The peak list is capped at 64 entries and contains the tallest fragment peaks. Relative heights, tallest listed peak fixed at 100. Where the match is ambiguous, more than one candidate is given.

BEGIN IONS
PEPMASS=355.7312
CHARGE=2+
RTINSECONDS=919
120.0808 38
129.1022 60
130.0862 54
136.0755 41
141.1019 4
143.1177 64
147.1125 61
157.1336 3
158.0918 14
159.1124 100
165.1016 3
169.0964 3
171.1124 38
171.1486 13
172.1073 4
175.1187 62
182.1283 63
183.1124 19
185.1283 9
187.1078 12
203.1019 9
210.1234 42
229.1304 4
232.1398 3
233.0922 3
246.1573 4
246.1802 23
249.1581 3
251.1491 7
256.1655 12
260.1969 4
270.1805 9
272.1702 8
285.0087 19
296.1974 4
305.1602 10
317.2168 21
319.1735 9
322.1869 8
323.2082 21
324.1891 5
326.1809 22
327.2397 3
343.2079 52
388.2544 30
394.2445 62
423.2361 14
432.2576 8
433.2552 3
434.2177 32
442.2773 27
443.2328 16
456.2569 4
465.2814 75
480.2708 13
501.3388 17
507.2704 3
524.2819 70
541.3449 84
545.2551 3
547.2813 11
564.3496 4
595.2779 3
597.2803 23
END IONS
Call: PKPAGLK (prob. 85%)
Modifications: none
Theoretical neutral mass: 709.4487 Da
Explained intensity: 22%
Bond coverage: 4 of 6
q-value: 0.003
Source protein: Microtubule-associated protein 1B (MAP1B, P46821)
Location: 2272-2278
Species: Homo sapiens
Precursor neutral mass: 709.448 Da
Cleavage: one end was not made by the enzyme
Identified fragments:
mz,ion
129.1022,y1-H2O+
130.0862,y1-NH3+
147.1125,y1+
260.1969,y2+
317.2168,y3+
323.2082,b3+
388.2544,y4+
394.2445,b4+
433.2552,b5-H2O+
564.3496,b6+

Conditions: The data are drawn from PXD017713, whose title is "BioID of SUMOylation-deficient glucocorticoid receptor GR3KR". Sample from Homo sapiens. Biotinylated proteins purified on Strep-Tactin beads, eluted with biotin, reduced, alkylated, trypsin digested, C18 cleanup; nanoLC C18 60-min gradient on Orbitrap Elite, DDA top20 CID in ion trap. The sample: strain: Flp-In 293 T-REx; material: cells; genotype: BirA*-GR3KR SUMOylation-deficient glucocorticoid receptor (K277,293,703R), tetracycline-inducible; treatment: dexamethasone; time: 6 h; extract: Strep-Tactin biotin pull-down. Protein digestion was performed with trypsin. For these measurements the instrument was LTQ Orbitrap Elite and fragmentation was done by HCD.